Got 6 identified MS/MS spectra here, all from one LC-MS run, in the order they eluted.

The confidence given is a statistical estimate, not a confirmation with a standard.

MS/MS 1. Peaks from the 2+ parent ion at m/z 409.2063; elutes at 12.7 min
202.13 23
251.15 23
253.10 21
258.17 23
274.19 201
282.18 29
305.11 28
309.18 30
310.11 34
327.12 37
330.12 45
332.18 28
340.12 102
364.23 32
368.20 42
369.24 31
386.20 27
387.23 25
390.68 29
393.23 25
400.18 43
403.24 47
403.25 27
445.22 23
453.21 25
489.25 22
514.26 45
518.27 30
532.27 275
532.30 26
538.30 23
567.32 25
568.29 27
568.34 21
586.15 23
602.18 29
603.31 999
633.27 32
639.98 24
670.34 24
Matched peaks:
- y2, 274.19
- y3, 403.24
- y4, 532.27
- y5, 603.31
- y3-NH3, 386.20
- y4-H2O, 514.26
Call: DVAEEVR
Conf.: confident, 99%
Modified residues: none; Elemental formula: C33H56N10O14; From protein: ATP-dependent helicase (BruAb1_1754, Q57BB2); Location: 656-662; Taxon: Brucella abortus

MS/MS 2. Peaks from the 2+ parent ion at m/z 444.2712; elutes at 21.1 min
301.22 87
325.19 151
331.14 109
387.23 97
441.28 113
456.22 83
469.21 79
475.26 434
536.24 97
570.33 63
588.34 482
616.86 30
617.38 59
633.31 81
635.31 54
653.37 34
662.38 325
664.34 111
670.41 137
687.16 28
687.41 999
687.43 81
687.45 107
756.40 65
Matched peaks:
- y5, 475.26
- y6, 588.34
- y7, 687.41
- y6-H2O, 570.33
Call: SIVIASAAR
Conf.: probable, 90%
Modified residues: none; Elemental formula: C38H70N12O12; From protein: Beta-ketothiolase (phbA-1, Q57BB0); Location: 6-14; Taxon: Brucella abortus

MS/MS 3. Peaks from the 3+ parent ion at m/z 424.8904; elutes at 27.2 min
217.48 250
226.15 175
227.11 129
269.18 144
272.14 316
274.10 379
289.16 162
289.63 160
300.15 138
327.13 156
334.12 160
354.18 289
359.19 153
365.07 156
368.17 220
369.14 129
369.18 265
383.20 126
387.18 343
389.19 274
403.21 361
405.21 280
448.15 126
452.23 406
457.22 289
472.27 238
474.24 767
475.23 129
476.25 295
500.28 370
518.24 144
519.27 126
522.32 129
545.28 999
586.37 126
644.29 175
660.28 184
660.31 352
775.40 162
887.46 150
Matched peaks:
- y3, 403.21
- y4, 474.24
- y5, 545.28
- y6, 660.31
- b4, 387.18
- b5, 500.28
- y2-NH3, 272.14
- y4-NH3, 457.22
- b4-H2O, 369.18
- a4, 359.19
- internal-SGE, 274.10
Call: LSGELLDAANNR
Conf.: confident, 99%
Modified residues: none; Elemental formula: C52H89N17O20; From protein: Small ribosomal subunit protein uS7 (rpsG, Q57CQ4); Location: 120-131; Taxon: Brucella abortus

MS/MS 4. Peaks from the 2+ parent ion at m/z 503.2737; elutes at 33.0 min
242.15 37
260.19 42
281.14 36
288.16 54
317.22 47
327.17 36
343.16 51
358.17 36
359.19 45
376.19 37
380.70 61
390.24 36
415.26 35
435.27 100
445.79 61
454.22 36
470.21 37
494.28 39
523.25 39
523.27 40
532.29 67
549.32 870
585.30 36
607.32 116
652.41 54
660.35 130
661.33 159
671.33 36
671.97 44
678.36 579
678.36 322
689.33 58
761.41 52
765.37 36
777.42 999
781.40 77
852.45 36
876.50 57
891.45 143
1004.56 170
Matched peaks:
- y3, 435.27
- y4, 549.32
- y5, 678.36
- y6, 777.42
- y7, 876.50
- y4-NH3, 532.29
- y5-H2O, 660.35
- y5-NH3, 661.33
- y6-NH3++, 380.70
Call: EVVENFLR
Conf.: confident, 99%
Modified residues: none; Elemental formula: C45H72N12O14; From protein: DNA 3'-5' helicase (BruAb1_1408, Q57C96); Location: 542-549; Taxon: Brucella abortus

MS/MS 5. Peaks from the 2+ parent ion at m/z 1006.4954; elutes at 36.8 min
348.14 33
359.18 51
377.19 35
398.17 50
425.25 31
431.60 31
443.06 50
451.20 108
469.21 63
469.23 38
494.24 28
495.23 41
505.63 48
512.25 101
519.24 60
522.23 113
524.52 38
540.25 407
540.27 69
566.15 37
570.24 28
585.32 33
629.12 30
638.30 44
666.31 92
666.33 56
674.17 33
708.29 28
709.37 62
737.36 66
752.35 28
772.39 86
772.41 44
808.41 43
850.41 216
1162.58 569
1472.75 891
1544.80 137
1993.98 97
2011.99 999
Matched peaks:
- y4, 519.24
- y5, 666.33
- y6, 737.36
- y10, 1162.58
- y14, 1472.75
- y15++, 772.39
- b3, 398.17
- b4, 469.21
- b5, 540.25
- b9, 850.41
- b4-H2O, 451.20
- b5-H2O, 522.23
- a5, 512.25
- precursor, 2011.99
Call: FYSAAPGGVPTQVAFSQER
Conf.: probable, 90%
Modified residues: none; Elemental formula: C91H134N24O28; From protein: Dihydroxy-acid dehydratase (ilvD, Q57FS2); Location: 377-395; Taxon: Brucella abortus

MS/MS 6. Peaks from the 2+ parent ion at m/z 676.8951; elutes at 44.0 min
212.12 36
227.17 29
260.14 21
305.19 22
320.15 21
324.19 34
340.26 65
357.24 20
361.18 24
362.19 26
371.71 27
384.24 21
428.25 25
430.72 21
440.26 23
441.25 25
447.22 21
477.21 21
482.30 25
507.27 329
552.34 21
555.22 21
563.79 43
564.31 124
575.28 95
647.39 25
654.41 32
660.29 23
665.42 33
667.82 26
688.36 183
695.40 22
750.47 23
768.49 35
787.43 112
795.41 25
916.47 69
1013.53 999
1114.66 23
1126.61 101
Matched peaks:
- y3, 361.18
- y5, 575.28
- y6, 688.36
- y7, 787.43
- y8, 916.47
- y9, 1013.53
- y9++, 507.27
- y10, 1126.61
- b2, 227.17
- b3, 340.26
- b6, 665.42
Call: LLIPEVLVDGER
Conf.: confident, 99%
Modified residues: none; Elemental formula: C61H105N15O19; From protein: Diaminopimelate decarboxylase (lysA, Q57AS1); Location: 387-398; Taxon: Brucella abortus

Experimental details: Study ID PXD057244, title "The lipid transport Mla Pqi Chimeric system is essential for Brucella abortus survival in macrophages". This one is from Brucella abortus. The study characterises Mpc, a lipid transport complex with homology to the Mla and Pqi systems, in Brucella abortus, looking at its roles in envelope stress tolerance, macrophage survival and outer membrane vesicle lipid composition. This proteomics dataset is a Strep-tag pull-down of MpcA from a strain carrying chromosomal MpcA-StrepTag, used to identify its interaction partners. Cells lysed with DDM buffer and sonicated; avidin blocking; MpcA-StrepTag affinity purification on MagStrep XT beads; FASP tryptic digestion; LC-MS/MS on a timsTOF Pro. The sample: material: cell lysate; extract: Strep-tag affinity pull-down of MpcA (MagStrep XT beads). The proteins had been digested by trypsin. Instrument of acquisition: timsTOF Pro.